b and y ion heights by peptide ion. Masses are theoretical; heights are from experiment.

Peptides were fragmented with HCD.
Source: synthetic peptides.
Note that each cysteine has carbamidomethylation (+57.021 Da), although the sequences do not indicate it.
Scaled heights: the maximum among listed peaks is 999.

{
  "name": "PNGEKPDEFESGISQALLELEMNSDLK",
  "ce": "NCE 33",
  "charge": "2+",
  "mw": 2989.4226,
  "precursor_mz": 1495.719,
  "mz": [147.113, 212.103, 260.197, 269.124, 375.224, 398.167, 462.256, 526.262, 576.299, 707.339, 738.342, 836.382, 843.884, 867.384, 949.466, 1078.509, 1143.495, 1191.593, 1304.677, 1375.714, 1400.633, 1590.804],
  "intensity": [139, 386, 326, 293, 175, 999, 312, 486, 505, 628, 158, 449, 195, 204, 558, 538, 198, 492, 287, 220, 441, 292],
  "label": ["y1", "b2", "y2", "b3", "y3", "b4", "y4", "b5", "y5", "y6", "b7", "y7", "b16++", "b8", "y8", "y9", "b10", "y10", "y11", "y12", "b13", "y14"]
}

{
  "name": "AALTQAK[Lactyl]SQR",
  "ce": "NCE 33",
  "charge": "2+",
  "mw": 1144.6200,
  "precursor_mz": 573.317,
  "mz": [143.081, 175.119, 256.166, 303.178, 331.185, 357.213, 390.210, 395.214, 445.738, 485.272, 502.280, 556.309, 590.326, 661.363, 756.425, 789.421, 890.469, 1003.553, 1074.590],
  "intensity": [162, 108, 156, 59, 10, 95, 314, 34, 77, 26, 17, 28, 361, 834, 4, 742, 999, 201, 13],
  "label": ["b2", "y1", "b3", "y2", "y5++", "b4", "y3", "y6++", "y7++", "b5", "y8++", "b6", "y4", "y5", "b7", "y6", "y7", "y8", "y9"]
}

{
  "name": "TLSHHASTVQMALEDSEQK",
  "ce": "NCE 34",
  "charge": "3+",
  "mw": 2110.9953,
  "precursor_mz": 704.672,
  "mz": [147.113, 215.139, 275.171, 367.683, 404.214, 418.206, 467.741, 531.770, 606.273, 735.316, 835.406, 848.400, 919.423, 919.437, 934.474, 1050.477, 1062.533, 1178.536],
  "intensity": [927, 532, 341, 227, 303, 349, 269, 846, 256, 495, 303, 873, 999, 999, 404, 616, 395, 329],
  "label": ["y1", "b2", "y2", "b7++", "y3", "b8++", "b9++", "b10++", "y5", "y6", "b8", "y7", "b17++", "y8", "b9", "y9", "b10", "y10"]
}

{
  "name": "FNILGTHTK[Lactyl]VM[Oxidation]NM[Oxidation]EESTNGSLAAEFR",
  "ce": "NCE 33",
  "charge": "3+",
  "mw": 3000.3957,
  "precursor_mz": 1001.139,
  "mz": [175.119, 262.119, 322.187, 375.203, 451.230, 522.267, 593.304, 706.388, 783.415, 793.420, 850.442, 884.462, 964.485, 1065.532, 1084.579, 1152.564, 1183.647, 1281.607, 1330.682, 1410.650],
  "intensity": [286, 999, 497, 294, 189, 255, 278, 165, 63, 161, 393, 126, 420, 319, 246, 531, 258, 266, 45, 184],
  "label": ["y1", "b2", "y2", "b3", "y3", "y4", "y5", "y6", "b7", "y7", "y8", "b8", "y9", "y10", "b9", "y11", "b10", "y12", "b11", "y13"]
}

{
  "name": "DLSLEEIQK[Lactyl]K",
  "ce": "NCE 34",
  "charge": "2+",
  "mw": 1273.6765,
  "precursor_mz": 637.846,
  "mz": [147.113, 229.118, 316.150, 347.229, 475.287, 558.277, 588.372, 687.320, 717.414, 846.457, 959.541, 1046.573],
  "intensity": [156, 689, 455, 613, 332, 49, 390, 47, 567, 999, 384, 757],
  "label": ["y1", "b2", "b3", "y2", "y3", "b5", "y4", "b6", "y5", "y6", "y7", "y8"]
}

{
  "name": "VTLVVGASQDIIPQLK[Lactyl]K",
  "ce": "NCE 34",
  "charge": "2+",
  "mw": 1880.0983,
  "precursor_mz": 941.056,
  "mz": [147.113, 201.123, 314.207, 347.229, 413.276, 460.313, 512.344, 569.366, 588.372, 640.403, 685.424, 798.508, 911.592, 970.520, 1026.619, 1083.604, 1154.678, 1241.710, 1312.747, 1369.769, 1468.837, 1567.905],
  "intensity": [27, 71, 219, 137, 186, 132, 16, 15, 17, 18, 999, 116, 45, 20, 55, 12, 27, 87, 35, 157, 85, 16],
  "label": ["y1", "b2", "b3", "y2", "b4", "y3", "b5", "b6", "y4", "b7", "y5", "y6", "y7", "b10", "y8", "b11", "y9", "y10", "y11", "y12", "y13", "y14"]
}

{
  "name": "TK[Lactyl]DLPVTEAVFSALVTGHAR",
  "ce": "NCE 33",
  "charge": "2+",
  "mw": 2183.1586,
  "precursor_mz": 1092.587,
  "mz": [175.119, 246.156, 302.171, 383.215, 417.198, 440.236, 530.282, 541.284, 627.335, 637.337, 640.353, 726.403, 753.437, 824.474, 827.451, 827.949, 884.491, 911.506, 956.494, 1027.531, 1058.574, 1126.599, 1157.643, 1228.680, 1357.722, 1458.770, 1557.838, 1654.891, 1767.975, 1883.002],
  "intensity": [66, 27, 249, 25, 999, 61, 136, 134, 25, 8, 95, 22, 97, 105, 7, 36, 9, 233, 13, 29, 446, 9, 236, 314, 189, 372, 92, 914, 47, 66],
  "label": ["y1", "y2", "b2", "y3", "b3", "y4", "b4", "y5", "b5", "b11++", "y6", "b6", "y7", "y8", "b7", "y16++", "y17++", "y9", "b8", "b9", "y10", "b10", "y11", "y12", "y13", "y14", "y15", "y16", "y17", "y18"]
}